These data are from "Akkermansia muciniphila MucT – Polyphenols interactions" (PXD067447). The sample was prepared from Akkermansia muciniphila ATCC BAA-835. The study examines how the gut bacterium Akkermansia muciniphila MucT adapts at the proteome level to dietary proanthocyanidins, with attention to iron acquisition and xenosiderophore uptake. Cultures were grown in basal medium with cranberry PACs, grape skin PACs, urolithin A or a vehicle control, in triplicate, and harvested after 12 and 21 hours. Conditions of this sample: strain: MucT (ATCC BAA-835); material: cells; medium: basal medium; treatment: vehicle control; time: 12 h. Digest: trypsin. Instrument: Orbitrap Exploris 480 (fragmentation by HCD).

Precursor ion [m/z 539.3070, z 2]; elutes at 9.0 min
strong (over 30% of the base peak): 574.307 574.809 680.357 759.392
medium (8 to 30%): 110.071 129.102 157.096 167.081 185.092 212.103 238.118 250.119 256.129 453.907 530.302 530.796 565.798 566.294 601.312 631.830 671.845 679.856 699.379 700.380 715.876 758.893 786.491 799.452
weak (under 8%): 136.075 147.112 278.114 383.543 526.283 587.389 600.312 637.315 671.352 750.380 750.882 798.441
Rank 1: QYAQALQKK, 0.90
Modified residues: none
Chemical formula: C48H80N14O14
Calculated mass: 1076.5978 Da
Error: +1.5 ppm
Intensity explained: 12%
Protein: UvrB/UvrC protein (Amuc_0605, B2UPG5)
Stretches of unproven order: Q1-Y2, A3-Q4, A5-K8
What each peak is:
- 129.102: y1-H2O
- 136.075: immonium Y
- 147.112: y1
- 530.302: precursor-H2O(2+)
- 530.796: precursor-NH3(2+)
- 587.389: y5
- 786.491: y7